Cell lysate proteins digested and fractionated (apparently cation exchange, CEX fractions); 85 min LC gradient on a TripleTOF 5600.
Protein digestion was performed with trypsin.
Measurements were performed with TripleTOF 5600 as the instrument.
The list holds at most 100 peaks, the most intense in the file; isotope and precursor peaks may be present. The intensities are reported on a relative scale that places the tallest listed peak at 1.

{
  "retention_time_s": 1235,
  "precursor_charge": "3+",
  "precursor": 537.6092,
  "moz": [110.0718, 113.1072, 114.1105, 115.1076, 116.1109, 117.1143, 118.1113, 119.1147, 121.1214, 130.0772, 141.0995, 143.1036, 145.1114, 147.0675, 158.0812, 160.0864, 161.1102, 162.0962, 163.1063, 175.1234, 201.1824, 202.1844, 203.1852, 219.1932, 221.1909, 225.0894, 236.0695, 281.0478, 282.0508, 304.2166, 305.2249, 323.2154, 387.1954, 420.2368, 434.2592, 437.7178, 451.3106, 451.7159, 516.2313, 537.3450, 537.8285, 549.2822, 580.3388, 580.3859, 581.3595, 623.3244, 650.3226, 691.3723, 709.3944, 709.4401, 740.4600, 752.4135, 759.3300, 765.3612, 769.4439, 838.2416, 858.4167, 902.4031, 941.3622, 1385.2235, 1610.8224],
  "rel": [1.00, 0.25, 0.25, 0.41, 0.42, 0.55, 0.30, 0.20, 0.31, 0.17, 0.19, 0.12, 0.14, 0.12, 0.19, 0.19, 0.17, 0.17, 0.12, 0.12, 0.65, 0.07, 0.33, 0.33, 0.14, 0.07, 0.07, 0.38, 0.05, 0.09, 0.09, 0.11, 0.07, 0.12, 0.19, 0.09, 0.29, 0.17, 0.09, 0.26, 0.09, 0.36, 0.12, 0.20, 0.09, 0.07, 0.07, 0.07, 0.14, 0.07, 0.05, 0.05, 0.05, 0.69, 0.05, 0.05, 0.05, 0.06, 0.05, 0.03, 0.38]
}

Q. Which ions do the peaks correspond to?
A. 110.0718 -> Imm-H, 113.1072 -> reporter, 114.1105 -> reporter, 115.1076 -> reporter, 116.1109 -> reporter, 117.1143 -> reporter, 118.1113 -> reporter, 119.1147 -> reporter, 121.1214 -> reporter, 434.2592 -> b1, 451.3106 -> y1, 451.7159 -> b5++, 516.2313 -> b6++, 549.2822 -> b2, 650.3226 -> b3, 709.3944 -> y3, 765.3612 -> b4, 902.4031 -> b5

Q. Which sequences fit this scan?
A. [+304.2054]-EDTDHEEK[+304.2054], firm, 99%

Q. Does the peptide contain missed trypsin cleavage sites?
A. None.

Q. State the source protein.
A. PC4 and SFRS1-interacting protein (PSIP1, O75475), residues 120 to 127.

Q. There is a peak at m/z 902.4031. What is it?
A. Peak at m/z 902.4031, assigned b5: the first 5 residues (EDTDH), charge 1+.